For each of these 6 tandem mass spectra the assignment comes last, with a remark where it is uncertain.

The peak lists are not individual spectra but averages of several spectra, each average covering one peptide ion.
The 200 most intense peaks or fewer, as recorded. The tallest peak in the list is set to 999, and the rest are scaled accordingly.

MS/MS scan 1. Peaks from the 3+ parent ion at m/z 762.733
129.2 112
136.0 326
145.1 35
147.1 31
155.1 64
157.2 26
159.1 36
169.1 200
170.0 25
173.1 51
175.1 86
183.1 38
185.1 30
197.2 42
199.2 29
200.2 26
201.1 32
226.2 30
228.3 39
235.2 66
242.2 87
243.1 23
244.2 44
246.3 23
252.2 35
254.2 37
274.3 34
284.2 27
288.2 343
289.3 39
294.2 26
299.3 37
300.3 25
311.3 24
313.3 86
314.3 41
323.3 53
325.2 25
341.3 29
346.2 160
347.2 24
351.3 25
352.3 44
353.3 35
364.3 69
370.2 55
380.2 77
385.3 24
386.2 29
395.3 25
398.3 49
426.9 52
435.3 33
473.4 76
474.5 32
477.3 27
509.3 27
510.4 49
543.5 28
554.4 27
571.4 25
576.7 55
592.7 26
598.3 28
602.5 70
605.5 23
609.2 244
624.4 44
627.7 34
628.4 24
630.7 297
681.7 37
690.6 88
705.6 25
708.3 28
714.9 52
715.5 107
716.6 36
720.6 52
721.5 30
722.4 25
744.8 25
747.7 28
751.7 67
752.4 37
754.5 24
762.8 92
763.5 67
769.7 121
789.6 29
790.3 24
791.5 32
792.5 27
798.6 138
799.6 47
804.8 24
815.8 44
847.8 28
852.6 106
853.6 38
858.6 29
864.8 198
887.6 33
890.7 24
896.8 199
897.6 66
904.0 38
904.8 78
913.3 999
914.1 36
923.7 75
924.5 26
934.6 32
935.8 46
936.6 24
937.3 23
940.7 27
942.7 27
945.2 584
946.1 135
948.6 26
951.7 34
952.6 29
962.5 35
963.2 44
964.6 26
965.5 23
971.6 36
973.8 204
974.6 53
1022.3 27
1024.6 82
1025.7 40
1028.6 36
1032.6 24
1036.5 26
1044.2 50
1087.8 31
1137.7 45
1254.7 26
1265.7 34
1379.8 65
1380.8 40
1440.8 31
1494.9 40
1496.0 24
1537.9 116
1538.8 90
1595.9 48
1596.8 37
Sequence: SGPVGPPVTDGGGALTAHLEAQVR 0.99
Intensity explained: 32%
Annotation: 145.1: b2, 175.1: y1, 242.2: b3, 274.3: y2, 313.3: a4, 341.3: b4, 346.2: b8++, 380.2: b5-H2O, 385.3: y3-NH3, 398.3: b5, 473.4: y4, 474.5: y4 M+1, 477.3: b6-H2O, 602.5: y5, 630.7: y19+++, 690.6: y14++, 715.5: y6, 716.6: y6 M+1, 798.6: y16++, 852.6: y7, 853.6: y7 M+1, 896.8: y18++, 923.7: y8, 924.5: y8 M+1, 945.2: y19++, 973.8: y20++, 1024.6: y9, 1025.7: y9 M+1, 1137.7: y10, 1265.7: y12, 1379.8: y14, 1380.8: y14 M+1, 1595.9: y16, 1596.8: y16 M+1

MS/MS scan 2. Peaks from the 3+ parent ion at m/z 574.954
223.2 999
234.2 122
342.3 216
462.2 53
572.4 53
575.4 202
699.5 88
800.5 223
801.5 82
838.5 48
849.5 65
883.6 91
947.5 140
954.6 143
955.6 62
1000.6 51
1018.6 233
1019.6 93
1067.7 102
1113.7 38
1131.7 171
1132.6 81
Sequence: SYNNILAM[+15.9949]TQSLHSK 0.90
Intensity explained: 69%
Annotation: 223.2: a2, 234.2: y2, 699.5: y6, 800.5: y7, 801.5: y7 M+1, 947.5: y8, 1000.6: y9-H2O, 1018.6: y9, 1019.6: y9 M+1, 1113.7: y10-H2O, 1131.7: y10, 1132.6: y10 M+1

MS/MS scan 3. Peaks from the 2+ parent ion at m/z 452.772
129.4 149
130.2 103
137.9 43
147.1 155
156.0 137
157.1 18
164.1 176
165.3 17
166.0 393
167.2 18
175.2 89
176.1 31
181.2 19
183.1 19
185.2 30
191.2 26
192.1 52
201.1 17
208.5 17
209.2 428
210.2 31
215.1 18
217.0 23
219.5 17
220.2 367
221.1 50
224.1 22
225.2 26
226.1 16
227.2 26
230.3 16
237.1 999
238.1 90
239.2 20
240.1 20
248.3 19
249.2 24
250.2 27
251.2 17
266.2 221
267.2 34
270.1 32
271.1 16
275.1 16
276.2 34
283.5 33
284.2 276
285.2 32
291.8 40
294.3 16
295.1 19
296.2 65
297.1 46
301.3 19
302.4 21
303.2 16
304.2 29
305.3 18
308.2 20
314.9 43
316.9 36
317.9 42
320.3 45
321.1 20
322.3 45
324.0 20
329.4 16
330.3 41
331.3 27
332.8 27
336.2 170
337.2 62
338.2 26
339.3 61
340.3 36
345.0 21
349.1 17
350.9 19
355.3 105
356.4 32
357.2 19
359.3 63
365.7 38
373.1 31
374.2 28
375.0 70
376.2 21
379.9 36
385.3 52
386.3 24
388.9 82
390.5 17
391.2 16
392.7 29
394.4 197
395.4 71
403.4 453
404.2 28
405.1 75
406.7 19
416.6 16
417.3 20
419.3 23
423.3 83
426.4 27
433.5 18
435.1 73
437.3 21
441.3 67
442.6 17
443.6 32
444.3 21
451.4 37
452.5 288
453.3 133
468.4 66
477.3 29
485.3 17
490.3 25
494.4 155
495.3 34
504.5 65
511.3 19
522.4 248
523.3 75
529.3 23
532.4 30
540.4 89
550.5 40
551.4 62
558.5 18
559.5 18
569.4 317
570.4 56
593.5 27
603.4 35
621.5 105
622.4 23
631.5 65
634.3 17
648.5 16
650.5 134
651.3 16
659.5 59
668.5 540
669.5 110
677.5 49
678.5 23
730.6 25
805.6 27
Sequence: VHVTLAHK 0.99
Intensity explained: 46%
Annotation: 147.1: y1, 209.2: a2, 237.1: b2, 266.2: y2-H2O, 284.2: y2, 336.2: b3, 355.3: y3, 356.4: y3 M+1, 394.4: y7-H2O++, 403.4: y7++, 419.3: b4-H2O, 437.3: b4, 468.4: y4, 522.4: a5, 532.4: b5-H2O, 551.4: y5-H2O, 569.4: y5, 570.4: y5 M+1, 603.4: b6-H2O, 621.5: b6, 622.4: b6 M+1, 650.5: y6-H2O, 651.3: y6-H2O M+1, 668.5: y6, 669.5: y6 M+1

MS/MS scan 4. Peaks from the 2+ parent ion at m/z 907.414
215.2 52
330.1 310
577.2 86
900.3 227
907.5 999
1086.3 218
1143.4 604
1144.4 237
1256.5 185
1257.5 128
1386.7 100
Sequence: SLEVEIGSVEGHDDGDR 0.90
Intensity explained: 63%
Annotation: 330.1: b3, 577.2: y5, 900.3: y8, 1086.3: y10, 1143.4: y11, 1144.4: y11 M+1, 1256.5: y12, 1257.5: y12 M+1

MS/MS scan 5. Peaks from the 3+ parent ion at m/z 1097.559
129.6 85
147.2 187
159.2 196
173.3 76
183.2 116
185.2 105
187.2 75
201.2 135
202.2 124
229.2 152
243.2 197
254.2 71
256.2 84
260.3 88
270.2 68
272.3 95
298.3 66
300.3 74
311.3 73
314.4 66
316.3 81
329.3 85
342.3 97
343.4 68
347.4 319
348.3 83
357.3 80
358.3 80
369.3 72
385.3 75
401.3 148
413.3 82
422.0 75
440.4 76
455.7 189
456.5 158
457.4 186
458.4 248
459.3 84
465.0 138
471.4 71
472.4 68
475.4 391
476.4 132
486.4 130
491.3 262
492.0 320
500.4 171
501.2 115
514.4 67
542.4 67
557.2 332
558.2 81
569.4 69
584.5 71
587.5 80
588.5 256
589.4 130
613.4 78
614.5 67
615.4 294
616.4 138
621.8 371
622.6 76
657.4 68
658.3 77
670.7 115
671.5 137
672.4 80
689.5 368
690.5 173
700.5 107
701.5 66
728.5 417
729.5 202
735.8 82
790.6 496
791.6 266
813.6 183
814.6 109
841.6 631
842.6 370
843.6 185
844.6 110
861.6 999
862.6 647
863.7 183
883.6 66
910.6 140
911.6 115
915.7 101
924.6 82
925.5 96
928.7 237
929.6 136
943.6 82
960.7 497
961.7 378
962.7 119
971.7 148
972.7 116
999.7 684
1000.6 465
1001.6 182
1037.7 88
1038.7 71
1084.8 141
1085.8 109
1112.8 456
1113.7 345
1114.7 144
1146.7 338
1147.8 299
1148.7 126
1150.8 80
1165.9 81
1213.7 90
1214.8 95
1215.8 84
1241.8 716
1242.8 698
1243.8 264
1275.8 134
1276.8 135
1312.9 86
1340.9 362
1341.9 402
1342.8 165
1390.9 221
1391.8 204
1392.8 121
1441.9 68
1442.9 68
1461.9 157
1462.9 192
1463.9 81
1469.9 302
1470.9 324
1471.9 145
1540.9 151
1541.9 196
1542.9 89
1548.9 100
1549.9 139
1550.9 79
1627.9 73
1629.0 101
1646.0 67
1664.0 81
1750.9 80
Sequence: RTVEEIISALEVEASN[+0.9840]SADEWVATTIQSLK 0.98
Intensity explained: 65%
Annotation: 147.2: y1, 159.2: imm. W, 243.2: y2-NH3, 260.3: y2, 329.3: a3 or y3-H2O, 347.4: y3, 357.3: b3, 457.4: y4-H2O, 458.4: y4-NH3 or a4, 465.0: b8++, 475.4: y4, 476.4: y4 M+1, 486.4: b4, 500.4: b9++, 557.2: b10++, 587.5: a5, 588.5: y5, 589.4: y5 M+1, 615.4: b5, 616.4: b5 M+1, 621.8: b11++, 689.5: y6, 690.5: y6 M+1, 700.5: a6, 728.5: b6, 729.5: b6 M+1, 790.6: y7, 791.6: y7 M+1, 813.6: a7, 841.6: b7, 842.6: b7 M+1, 861.6: y8, 862.6: y8 M+1, 910.6: b8-H2O, 915.7: b17++, 928.7: b8, 929.6: b8 M+1, 960.7: y9, 961.7: y9 M+1, 971.7: a9, 999.7: b9, 1000.6: b9 M+1, 1084.8: a10, 1112.8: b10, 1113.7: b10 M+1, 1146.7: y10, 1147.8: y10 M+1, 1213.7: a11, 1241.8: b11, 1242.8: b11 M+1, 1275.8: y11, 1276.8: y11 M+1, 1340.9: b12, 1390.9: y12, 1391.8: y12 M+1, 1441.9: a13, 1461.9: y13, 1469.9: b13, 1470.9: b13 M+1, 1540.9: b14, 1548.9: y14, 1627.9: b15, 1646.0: y15-H2O, 1664.0: y15, 1750.9: y16

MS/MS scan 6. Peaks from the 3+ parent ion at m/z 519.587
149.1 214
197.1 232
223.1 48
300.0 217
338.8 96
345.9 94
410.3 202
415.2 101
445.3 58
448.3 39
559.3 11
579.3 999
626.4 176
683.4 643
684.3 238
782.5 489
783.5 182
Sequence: RSS[+79.9663]PAPVVGYASSAK 0.80; else RS[+79.9663]SPAPVVGYASSAK 0.20
Annotation (best match): 197.1: y4++ or b3-H2O++, 223.1: y5-H2O++, 338.8: b6++, 410.3: b4-H3PO4, 445.3: y5-H2O, 579.3: b5, 626.4: y6, 683.4: y7, 684.3: y7 M+1, 782.5: y8, 783.5: y8 M+1

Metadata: This sample is of Zea mays origin. Acquired with HCD fragmentation. Low-resolution MS/MS; allow 0.5 m/z on fragment masses.